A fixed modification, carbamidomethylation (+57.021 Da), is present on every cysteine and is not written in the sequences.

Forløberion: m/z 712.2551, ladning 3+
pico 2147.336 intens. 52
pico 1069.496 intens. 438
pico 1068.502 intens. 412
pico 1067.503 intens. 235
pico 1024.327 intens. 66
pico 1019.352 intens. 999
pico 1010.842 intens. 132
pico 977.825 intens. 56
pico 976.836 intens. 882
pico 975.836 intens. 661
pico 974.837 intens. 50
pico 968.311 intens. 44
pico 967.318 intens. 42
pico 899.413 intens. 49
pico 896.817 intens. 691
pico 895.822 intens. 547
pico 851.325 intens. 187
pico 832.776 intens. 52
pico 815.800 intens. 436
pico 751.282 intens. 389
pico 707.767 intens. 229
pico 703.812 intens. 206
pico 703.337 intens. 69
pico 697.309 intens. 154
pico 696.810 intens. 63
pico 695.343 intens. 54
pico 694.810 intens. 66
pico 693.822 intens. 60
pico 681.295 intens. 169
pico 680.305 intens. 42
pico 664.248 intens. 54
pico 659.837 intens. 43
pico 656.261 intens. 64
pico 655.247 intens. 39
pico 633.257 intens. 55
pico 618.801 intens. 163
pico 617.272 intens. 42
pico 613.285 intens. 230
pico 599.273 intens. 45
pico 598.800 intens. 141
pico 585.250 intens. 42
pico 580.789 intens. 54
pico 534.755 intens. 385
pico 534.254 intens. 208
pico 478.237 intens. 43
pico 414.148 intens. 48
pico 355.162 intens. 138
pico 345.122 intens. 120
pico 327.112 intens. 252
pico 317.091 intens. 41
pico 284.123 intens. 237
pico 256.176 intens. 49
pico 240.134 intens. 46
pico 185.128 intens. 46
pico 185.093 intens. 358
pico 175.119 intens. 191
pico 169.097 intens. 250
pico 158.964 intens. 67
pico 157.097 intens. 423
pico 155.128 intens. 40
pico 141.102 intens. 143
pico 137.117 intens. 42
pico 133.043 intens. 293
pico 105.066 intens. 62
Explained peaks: y1 +R = 175.119; y6 = 851.325; y9 2+ +CCR = 664.248; y10 2+ +S = 707.767; y11 2+ +S = 751.282; y12 2+ +E = 815.800; y13 2+ +C = 895.822; y14 2+ +C = 975.836; y15 2+ +S = 1019.352; b2 +PS = 185.093; b3 +C = 345.122; y2-H2O = 256.176; y14-NH3 2+ = 967.318; y15-NH3 2+ = 1010.842; b3-H2O = 327.112; a2 = 157.097; C(cam) immonium = 133.043
Rank 1: PSCCESSCCRPCCCVR
Posterior probability: 99%
Chemical formula: C76H127N29O29S7
Mass error: +1.6 ppm
Matched intensity: 45%
Bond coverage: 9 of 15
Neutral mass: 2133.743 Da

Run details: Sample origin: Homo sapiens. Acquired with HCD fragmentation.